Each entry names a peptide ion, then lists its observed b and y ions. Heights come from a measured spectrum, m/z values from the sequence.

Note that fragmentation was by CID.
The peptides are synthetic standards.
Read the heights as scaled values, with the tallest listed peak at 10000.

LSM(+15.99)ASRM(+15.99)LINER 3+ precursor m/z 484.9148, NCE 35
175.119: 300 y_1
201.123: 1100 b_2
266.148: 200 y_4^2+
304.162: 100 y_2
322.690: 200 y_5^2+
331.668: 300 b_6^2+
348.159: 300 b_3
396.208: 200 y_6^2+
405.186: 700 b_7^2+
418.204: 3501 y_3
419.196: 700 b_4
461.728: 1700 b_8^2+
474.258: 500 y_7^2+
506.228: 200 b_5
518.270: 2500 b_9^2+
531.289: 1400 y_4
553.293: 3101 y_9^2+
575.291: 300 b_10^2+
626.810: 10000 y_10^2+
639.813: 400 b_11^2+
644.373: 700 y_5
662.329: 500 b_6
670.326: 7402 y_11^2+
791.408: 400 y_6
809.364: 300 b_7
922.448: 200 b_8

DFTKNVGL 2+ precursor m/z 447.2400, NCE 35
132.102: 300 y_1
189.123: 900 y_2
263.103: 3899 b_2
288.192: 200 y_3
316.192: 300 y_6^2+
364.150: 1100 b_3
381.693: 1200 b_7^2+
389.727: 200 y_7^2+
402.235: 200 y_4
530.330: 1700 y_5
606.288: 200 b_5
631.377: 10000 y_6
705.357: 1400 b_6
762.378: 1200 b_7

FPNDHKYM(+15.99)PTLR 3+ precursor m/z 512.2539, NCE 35
175.119: 556 y_1
245.128: 1111 b_2
288.203: 278 y_2
317.173: 278 y_5^2+
370.180: 556 b_6^2+
389.251: 556 y_3
398.705: 1388 y_6^2+
451.711: 1944 b_7^2+
474.198: 4166 b_4
486.303: 5275 y_4
525.229: 833 b_8^2+
531.282: 8054 y_8^2+
573.755: 278 b_9^2+
588.795: 2500 y_9^2+
611.257: 1111 b_5
633.339: 1388 y_5
645.817: 10000 y_10^2+
680.821: 556 b_11^2+
694.343: 5553 y_11^2+
739.352: 1666 b_6
796.402: 1666 y_6

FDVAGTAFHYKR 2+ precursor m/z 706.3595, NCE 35
263.103: 1100 b_2
303.214: 800 y_2
362.171: 1500 b_3
411.224: 100 y_6^2+
433.208: 800 b_4
461.748: 1100 y_7^2+
466.277: 2700 y_3
490.230: 2800 b_5
525.778: 4600 y_9^2+
555.256: 300 b_10^2+
575.312: 10000 y_10^2+
591.277: 700 b_6
603.336: 4500 y_4
619.304: 500 b_11^2+
632.825: 1400 y_11^2+
662.314: 2000 b_7
750.405: 3601 y_5
809.383: 300 b_8
821.442: 3799 y_6
922.489: 2400 y_7
946.442: 1200 b_9
979.511: 6201 y_8
1050.548: 3101 y_9
1109.505: 1000 b_10
1149.616: 500 y_10
1237.600: 1600 b_11
1264.643: 300 y_11

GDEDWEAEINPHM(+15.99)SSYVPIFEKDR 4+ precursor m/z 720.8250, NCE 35
302.098: 400 b_3
417.125: 700 b_4
418.241: 300 y_3
452.748: 1500 y_7^2+
502.282: 300 y_8^2+
542.264: 5898 y_13^3+
547.283: 200 y_4
574.615: 7598 y_14^3+
603.205: 2600 b_5
612.630: 9102 y_15^3+
627.330: 100 y_10^2+
650.324: 7300 y_16^3+
670.846: 200 y_11^2+
693.339: 3899 y_17^3+
694.352: 3301 y_5
697.286: 700 b_12^2+
732.247: 1000 b_6
744.364: 400 y_12^2+
760.032: 10000 y_19^3+
803.284: 1000 b_7
807.436: 200 y_6
812.893: 500 y_13^2+
814.320: 100 b_14^2+
822.058: 6001 y_20^3+
857.836: 100 b_15^2+
860.401: 5601 y_21^3+
861.419: 3601 y_14^2+
903.415: 1200 y_22^3+
904.489: 2900 y_7
918.441: 1700 y_15^2+
932.327: 1000 b_8
974.983: 1200 y_16^2+
988.902: 400 b_17^2+
1039.504: 300 y_17^2+
1045.411: 1899 b_9
1075.023: 600 y_18^2+
1139.544: 100 y_19^2+
1159.454: 700 b_10

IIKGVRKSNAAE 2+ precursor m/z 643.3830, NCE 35
219.098: 100 y_2
227.175: 300 b_2
355.270: 100 b_3
404.178: 300 y_4
412.292: 500 b_4
466.251: 400 y_9^2+
491.210: 200 y_5
498.819: 1100 b_9^2+
511.360: 500 b_5
530.299: 6699 y_10^2+
534.338: 2700 b_10^2+
569.856: 10000 b_11^2+
586.841: 1500 y_11^2+
619.305: 700 y_6
667.461: 500 b_6
775.406: 1000 y_7
795.556: 1200 b_7
874.474: 700 y_8
882.588: 400 b_8
931.496: 5098 y_9
996.631: 200 b_9
1059.591: 2600 y_10
1067.668: 100 b_10

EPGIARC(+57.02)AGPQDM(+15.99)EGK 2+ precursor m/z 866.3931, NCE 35
480.212: 1321 y_4
595.239: 378 y_5
624.346: 189 b_6
668.293: 189 y_12^2+
753.345: 1510 y_14^2+
764.830: 189 b_14^2+
784.377: 189 b_7
793.340: 566 b_15^2+
801.872: 10000 y_15^2+
820.351: 566 y_7
855.414: 189 b_8
877.372: 378 y_8
912.436: 378 b_9
1137.547: 189 b_11
1252.574: 1510 b_12